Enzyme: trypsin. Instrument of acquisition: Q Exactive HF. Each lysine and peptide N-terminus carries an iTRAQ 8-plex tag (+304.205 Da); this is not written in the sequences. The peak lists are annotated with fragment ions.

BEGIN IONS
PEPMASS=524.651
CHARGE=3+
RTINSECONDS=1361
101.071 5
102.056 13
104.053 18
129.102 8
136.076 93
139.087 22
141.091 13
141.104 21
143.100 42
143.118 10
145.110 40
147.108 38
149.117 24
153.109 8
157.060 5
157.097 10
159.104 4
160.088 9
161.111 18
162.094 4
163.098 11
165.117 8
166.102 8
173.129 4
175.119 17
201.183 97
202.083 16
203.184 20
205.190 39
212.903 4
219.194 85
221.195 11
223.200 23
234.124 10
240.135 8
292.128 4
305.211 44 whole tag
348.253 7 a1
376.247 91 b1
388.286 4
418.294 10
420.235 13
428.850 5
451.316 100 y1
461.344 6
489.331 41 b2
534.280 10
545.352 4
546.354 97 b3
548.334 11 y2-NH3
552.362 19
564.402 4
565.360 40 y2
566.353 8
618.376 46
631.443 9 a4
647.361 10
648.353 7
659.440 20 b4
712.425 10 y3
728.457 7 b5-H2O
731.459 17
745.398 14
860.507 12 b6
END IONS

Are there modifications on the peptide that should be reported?
No, there is none to report.

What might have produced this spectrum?
AIGISNFNK [0.99]

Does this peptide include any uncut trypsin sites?
None.

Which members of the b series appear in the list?
b1, b2, b3, b4 and b6.